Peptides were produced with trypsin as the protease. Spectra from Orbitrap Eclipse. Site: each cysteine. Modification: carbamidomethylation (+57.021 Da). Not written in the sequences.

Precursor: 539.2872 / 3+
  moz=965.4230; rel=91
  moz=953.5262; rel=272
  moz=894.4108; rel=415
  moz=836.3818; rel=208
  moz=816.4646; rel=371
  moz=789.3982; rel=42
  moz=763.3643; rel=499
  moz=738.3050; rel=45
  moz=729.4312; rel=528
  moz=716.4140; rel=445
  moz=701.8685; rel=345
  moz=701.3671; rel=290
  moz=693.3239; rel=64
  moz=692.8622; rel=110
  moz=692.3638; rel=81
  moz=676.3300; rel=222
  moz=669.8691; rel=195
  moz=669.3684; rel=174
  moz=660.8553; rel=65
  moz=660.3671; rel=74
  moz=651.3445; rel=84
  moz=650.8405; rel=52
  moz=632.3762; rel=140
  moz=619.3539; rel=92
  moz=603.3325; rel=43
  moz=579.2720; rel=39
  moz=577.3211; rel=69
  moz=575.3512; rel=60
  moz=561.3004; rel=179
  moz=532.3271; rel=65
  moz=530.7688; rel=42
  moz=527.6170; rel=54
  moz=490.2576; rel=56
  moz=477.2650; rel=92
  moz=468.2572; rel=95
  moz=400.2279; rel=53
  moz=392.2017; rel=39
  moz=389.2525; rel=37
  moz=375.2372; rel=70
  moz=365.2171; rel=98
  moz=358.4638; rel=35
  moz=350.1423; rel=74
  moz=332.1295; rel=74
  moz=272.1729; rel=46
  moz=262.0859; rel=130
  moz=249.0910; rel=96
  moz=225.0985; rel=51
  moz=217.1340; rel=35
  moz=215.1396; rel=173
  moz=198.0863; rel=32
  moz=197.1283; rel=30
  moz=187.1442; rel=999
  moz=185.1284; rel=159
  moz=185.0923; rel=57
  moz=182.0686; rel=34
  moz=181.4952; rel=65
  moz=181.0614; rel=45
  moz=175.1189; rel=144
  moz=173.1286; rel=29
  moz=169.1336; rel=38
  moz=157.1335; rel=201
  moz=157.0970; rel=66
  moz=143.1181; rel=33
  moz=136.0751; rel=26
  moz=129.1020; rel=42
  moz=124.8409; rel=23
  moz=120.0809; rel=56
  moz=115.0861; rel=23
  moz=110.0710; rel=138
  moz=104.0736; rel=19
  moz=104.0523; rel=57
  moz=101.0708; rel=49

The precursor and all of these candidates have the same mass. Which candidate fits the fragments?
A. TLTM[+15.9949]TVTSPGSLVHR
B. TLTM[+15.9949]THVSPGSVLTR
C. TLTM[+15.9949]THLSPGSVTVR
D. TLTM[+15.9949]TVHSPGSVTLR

The answer is D. b and y ions matched: 7 for A, 11 for B, 6 for C and 13 for D.

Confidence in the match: 0.99
Annotation: 187.1442: a2, 729.4312: y7, 816.4646: y8, 701.8685: y13^2 13C, 701.3671: y13^2, 953.5262: y9, 669.8691: y13-CH4SO^2 13C, 669.3684: y13-CH4SO^2, 215.1396: b2, 175.1189: y1, 632.3762: y6, 110.0710: immonium H, 692.8622: y13-H2O^2 13C, 365.2171: y7^2, 249.0910: TM[+15.9949] internal, 468.2572: y9-H2O^2, 477.2650: y9^2, 692.3638: y13-H2O^2, 332.1295: TM[+15.9949]T-H2O internal, 350.1423: TM[+15.9949]T internal, 577.3211: y11^2, 157.0970: SP-CO internal, 575.3512: y5, 185.0923: SP internal, 104.0523: immonium M, 650.8405: y12^2, 225.0985: HS internal, 389.2525: y3, 197.1283: b2-H2O